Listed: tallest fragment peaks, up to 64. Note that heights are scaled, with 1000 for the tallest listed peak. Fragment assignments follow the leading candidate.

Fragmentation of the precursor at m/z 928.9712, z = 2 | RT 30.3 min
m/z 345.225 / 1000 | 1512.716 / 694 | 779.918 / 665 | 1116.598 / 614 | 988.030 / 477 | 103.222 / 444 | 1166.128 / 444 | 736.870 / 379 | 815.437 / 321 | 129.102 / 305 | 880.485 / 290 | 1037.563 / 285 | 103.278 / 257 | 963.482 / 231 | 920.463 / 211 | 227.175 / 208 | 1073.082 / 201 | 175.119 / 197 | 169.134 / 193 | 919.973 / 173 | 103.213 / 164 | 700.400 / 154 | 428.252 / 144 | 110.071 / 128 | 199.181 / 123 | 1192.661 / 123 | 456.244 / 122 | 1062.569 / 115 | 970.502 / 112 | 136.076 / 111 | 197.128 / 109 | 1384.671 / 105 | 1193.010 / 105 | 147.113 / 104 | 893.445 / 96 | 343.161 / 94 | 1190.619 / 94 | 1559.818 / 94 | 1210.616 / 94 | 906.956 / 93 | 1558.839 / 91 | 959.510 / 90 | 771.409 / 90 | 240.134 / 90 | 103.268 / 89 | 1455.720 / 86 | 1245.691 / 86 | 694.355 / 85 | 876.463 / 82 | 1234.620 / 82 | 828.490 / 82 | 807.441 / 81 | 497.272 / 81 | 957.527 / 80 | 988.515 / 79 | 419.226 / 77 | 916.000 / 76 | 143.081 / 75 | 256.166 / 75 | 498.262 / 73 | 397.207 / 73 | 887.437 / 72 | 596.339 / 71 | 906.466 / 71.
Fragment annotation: y3 345.225, b13 1512.716, y12²⁺ 736.870, prec-NH3²⁺ 920.463, y1 175.119, prec-H2O²⁺ 919.973, a5 428.252, b5 456.244, y8 970.502, immonium Y 136.076, y11-NH3 1384.671, y15²⁺ 893.445, y10-NH3 1210.616, y12-NH3 1455.720, y6 694.355, b11 1234.620, y7 807.441, b2 143.081, b3 256.166, b8 887.437
Plausible peptides: {"AALEAC[Propionamide]TRYLAYDLGR": 0.75}
Precursor neutral mass: 1855.928 Da

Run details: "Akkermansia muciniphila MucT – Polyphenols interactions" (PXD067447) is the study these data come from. The sample under study is from Akkermansia muciniphila ATCC BAA-835. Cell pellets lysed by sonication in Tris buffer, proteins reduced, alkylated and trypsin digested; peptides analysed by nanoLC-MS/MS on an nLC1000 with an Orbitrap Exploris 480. Sample conditions: strain: MucT (ATCC BAA-835); material: cells; medium: basal medium; treatment: vehicle control; time: 21 h. enzyme=trypsin. MS2 spectra: HCD, acquired on Orbitrap Exploris 480.